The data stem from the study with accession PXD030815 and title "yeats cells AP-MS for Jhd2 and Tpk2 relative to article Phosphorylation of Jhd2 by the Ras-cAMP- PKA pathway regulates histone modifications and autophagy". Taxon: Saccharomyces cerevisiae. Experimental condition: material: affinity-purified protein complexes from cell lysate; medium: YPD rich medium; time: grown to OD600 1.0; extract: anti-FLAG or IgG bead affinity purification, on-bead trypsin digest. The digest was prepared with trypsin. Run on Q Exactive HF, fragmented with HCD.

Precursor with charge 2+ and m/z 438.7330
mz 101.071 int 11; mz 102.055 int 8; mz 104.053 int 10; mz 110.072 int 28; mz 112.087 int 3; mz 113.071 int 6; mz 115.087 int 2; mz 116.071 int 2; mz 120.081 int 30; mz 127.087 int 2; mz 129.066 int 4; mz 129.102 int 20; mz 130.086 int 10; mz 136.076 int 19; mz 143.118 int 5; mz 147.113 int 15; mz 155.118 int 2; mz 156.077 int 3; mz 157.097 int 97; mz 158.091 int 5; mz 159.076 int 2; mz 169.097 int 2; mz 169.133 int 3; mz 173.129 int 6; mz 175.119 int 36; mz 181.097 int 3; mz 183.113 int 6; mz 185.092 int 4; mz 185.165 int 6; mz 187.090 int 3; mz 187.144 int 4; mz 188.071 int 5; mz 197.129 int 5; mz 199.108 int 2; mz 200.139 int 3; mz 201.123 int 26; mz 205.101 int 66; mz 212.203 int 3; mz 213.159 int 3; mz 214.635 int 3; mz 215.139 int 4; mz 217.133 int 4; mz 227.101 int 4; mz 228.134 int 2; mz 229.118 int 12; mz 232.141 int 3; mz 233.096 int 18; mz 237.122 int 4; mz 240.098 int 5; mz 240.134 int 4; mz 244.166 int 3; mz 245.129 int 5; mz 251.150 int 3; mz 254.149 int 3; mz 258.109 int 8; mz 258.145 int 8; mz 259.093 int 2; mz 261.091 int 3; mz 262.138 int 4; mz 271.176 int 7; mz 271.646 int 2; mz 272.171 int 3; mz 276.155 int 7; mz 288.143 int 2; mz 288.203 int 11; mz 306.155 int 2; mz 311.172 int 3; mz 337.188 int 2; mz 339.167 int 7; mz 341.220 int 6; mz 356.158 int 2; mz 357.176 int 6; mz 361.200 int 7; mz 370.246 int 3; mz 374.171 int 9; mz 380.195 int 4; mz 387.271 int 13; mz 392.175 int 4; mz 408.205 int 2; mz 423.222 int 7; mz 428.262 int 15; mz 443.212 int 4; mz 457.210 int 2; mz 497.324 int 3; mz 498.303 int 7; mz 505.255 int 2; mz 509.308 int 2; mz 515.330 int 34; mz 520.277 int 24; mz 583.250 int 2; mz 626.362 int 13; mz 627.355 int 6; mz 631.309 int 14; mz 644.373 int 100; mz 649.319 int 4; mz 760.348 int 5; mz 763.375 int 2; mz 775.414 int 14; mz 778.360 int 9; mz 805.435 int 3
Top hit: TMEQVIR 0.99
PTMs: none | Elemental formula: C36H65N11O12S | Theoretical neutral mass: 875.4535 Da | Error: -2.3 ppm | Bond coverage: 6 of 6 | Measured neutral mass: 875.451 Da | Peptide ends: one end was not made by the enzyme | Order not fixed by the main ion series: none
What each peak is:
Q immonium 101.071
E immonium 102.055
M immonium 104.053
R-NH3 immonium 112.087
y1-NH3 158.091
y1 175.119
a2 205.101
b2 233.096
y2-NH3 271.176
y2 288.203
int EQV-H2O 339.167
int QVI 341.220
int EQV 357.176
y3-NH3 370.246
y3 387.271
y4-NH3 498.303
y4 515.330
y5-H2O 626.362
y5 644.373
y6 775.414